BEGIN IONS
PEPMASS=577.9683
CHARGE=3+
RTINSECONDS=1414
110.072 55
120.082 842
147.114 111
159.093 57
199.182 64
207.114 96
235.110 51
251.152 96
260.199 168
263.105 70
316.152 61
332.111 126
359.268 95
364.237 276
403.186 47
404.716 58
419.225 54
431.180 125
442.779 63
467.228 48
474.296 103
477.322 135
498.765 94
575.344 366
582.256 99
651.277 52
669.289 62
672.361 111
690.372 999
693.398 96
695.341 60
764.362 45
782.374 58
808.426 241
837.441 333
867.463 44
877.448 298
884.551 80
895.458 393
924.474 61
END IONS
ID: AVSERFFLSTATM[Carbamidomethyl]SK
Est. probability: 0.40
Close rivals: something else (confidence 0.60)
Peak annotations:
Imm-F 120.082
y1+ 147.114
int VSE 316.152
b7++ 419.225
b6-H2O+ 672.361
b6+ 690.372
y6+ 695.341
y7-H2O+ 764.362
y7+ 782.374
b7+ 837.441
y8-H2O+ 877.448
y8+ 895.458

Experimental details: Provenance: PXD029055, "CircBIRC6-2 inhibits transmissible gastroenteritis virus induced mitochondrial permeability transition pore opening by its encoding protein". Sample origin: Sus scrofa domesticus. Recorded for this sample: strain: IPEC-J2; material: cells; genotype: overexpression of Flag-BIRC6-236aa; treatment: TGEV infection; dose: 1 MOI; time: 12 h after infection. Enzyme: trypsin. Mass spectrometer Orbitrap Fusion Lumos, fragmentation HCD.